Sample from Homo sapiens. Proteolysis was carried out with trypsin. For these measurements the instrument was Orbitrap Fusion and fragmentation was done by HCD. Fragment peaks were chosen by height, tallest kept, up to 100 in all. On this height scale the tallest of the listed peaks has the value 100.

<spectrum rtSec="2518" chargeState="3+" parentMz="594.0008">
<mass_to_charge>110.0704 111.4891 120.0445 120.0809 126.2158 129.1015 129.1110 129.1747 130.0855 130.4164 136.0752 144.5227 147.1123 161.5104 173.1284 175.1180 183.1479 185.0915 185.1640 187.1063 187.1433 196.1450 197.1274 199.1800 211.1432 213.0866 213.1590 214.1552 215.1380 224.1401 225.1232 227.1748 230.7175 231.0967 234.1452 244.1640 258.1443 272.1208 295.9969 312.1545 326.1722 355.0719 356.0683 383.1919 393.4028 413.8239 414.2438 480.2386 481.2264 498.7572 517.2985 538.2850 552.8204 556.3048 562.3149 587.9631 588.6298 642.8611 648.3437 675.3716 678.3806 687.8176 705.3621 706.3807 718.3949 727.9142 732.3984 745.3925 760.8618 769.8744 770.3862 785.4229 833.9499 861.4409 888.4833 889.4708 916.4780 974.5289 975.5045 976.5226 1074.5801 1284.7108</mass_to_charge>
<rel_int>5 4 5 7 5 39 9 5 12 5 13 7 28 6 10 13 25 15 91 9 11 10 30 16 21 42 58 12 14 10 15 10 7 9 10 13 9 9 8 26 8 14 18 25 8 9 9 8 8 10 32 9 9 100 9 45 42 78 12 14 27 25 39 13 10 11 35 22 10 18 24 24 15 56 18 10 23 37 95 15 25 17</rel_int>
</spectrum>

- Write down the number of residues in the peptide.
  The peptide is 17 residues long.

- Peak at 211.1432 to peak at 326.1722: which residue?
  A residue mass of 115.0269, that of aspartate (D), matches the observed gap of 115.0290.

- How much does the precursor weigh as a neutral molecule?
  First m/z − 1.00728, then × 3: 1778.981 Da.

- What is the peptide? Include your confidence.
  {"IPDVAPIVSDQKPSVSK": 0.99}

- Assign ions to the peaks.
  y1 +K	147.11
y2 +S	234.15
y5 +PSV	517.30
y8 +DQK	888.48
y9 +S	975.50
y10 +V	1074.58
y12 +PI	1284.71
y12 2+	642.86
y13 2+ +A	678.38
y14 2+ +V	727.91
y15 2+ +D	785.42
y16 2+ +P	833.95
y16 3+	556.30
b2 +IP	211.14
b3 +D	326.17
y1-H2O	129.10
y1-NH3	130.09
a2	183.15
internal-PDV	312.15
internal-PDVA	383.19